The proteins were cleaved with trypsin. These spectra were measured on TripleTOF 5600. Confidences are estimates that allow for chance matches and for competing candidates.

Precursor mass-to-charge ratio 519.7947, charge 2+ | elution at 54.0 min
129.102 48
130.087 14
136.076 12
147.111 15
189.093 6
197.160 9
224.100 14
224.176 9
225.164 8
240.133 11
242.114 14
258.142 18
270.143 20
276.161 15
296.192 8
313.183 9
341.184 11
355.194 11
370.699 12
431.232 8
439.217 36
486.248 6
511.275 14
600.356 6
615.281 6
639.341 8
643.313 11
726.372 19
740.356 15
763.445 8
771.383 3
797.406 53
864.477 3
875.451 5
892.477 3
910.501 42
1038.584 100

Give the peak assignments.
{"y1 +K": 147.111, "y2 +E": 276.161, "y3 +Y": 439.217, "y5 +TV": 639.341, "y6 +S": 726.372, "y7 +A": 797.406, "y8 +L": 910.501, "b7": 763.445, "b8 +E": 892.477, "y1-H2O": 129.102, "y1-NH3": 130.087, "y2-H2O": 258.142, "b2-H2O": 224.176, "b2-NH3": 225.164, "b3-NH3": 296.192, "b8-NH3": 875.451, "precursor-NH3++": 511.275, "precursor": 1038.584, "imm(Y)": 136.076}

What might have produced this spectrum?
1) KLASTVYEK - 0.99

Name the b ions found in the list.
b7 and b8.

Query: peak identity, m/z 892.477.
Peak m/z 892.477 -> b8: the first 8 residues (KLASTVYE), charge 1+.

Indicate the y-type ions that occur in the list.
y1, y2, y3, y5, y6, y7 and y8.